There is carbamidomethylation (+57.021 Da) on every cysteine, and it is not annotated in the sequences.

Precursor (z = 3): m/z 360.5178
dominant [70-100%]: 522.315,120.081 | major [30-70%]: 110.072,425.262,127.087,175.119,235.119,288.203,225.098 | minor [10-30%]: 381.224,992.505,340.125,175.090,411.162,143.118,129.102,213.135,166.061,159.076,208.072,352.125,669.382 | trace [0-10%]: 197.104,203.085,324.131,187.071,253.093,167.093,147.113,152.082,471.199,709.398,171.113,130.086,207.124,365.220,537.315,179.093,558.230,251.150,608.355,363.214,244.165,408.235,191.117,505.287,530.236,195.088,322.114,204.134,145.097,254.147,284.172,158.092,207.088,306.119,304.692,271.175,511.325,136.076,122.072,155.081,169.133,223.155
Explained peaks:
175.119	y1
288.203	y2
425.262	y3
213.135	y3^2
522.315	y4
669.382	y5
992.505	y8
225.098	b2
340.125	b3
411.162	b4
558.230	b5
158.092	y1-NH3
271.175	y2-NH3
408.235	y3-NH3
505.287	y4-NH3
207.088	b2-H2O
322.114	b3-H2O
197.104	a2
530.236	a5
159.076	int. DA-CO
187.071	int. DA
207.124	int. PH-CO
223.155	int. HL-CO
235.119	int. PH
251.150	int. HL
253.093	int. HD
324.131	int. HDA
471.199	int. HDAF
110.072	imm. H
120.081	imm. F
Ranking:
* SHDAFPHLR [high, 99%]
Modifications: none; Elemental formula: C48H70N16O13; Calculated monoisotopic mass: 1078.5308 Da; Mass error: +0.7 ppm; Intensity explained: 68%; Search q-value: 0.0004

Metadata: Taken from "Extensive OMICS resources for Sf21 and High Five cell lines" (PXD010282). Species in the dataset: Spodoptera frugiperda and Trichoplusia ni. Experimental condition: strain: Sf21; material: cells; extract: tryptic peptides, high pH reversed-phase prefractionated; method: MaxQuant Andromeda peak list, HCD FTMS. The protein sample was treated with trypsin for digestion. Fragment m/z values are singly charged equivalents where a charge could be assigned, and as recorded otherwise.